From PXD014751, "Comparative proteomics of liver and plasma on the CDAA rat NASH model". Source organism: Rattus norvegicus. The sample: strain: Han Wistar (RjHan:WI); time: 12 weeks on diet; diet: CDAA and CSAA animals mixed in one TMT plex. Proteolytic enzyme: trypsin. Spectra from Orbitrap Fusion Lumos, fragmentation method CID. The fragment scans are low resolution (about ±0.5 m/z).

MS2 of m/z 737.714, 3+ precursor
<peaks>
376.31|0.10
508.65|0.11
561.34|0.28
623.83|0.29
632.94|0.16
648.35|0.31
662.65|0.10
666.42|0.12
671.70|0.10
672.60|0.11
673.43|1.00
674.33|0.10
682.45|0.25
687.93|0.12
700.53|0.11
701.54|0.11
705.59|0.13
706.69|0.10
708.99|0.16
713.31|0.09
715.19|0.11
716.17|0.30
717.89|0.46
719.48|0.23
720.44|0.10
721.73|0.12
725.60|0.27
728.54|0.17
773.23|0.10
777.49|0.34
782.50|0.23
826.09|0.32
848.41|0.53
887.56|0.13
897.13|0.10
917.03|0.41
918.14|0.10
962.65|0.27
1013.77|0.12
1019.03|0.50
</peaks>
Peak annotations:
y5	648.35
y6	777.49
y7	848.41
y12^2	713.31
b7	887.56
b10^2	632.94
b11^2	682.45
b12^2	717.89
b13^2	782.50
b16^2	962.65
b17^2	1019.03
b10-H2O^2	623.83
b11-H2O^2	673.43
b12-H2O^2	708.99
b15-H2O^2	897.13
y4 or b3	561.34
y15^2 or b14^2	826.09
Suggested sequence: [TMT6plex]-IMSAGPTFETVAESC[Carbamidomethyl]LLR
Estimated probability: 90%
Modified residues: a TMT 6/10/11-plex tag on the N-terminus and carbamidomethylation on C15
Theoretical neutral mass: 2210.1278 Da
Explained intensity: 62%
Protein: Purine nucleoside phosphorylase (Pnp, P85973)
Residues: 193-210
Measured neutral mass: 2210.120 Da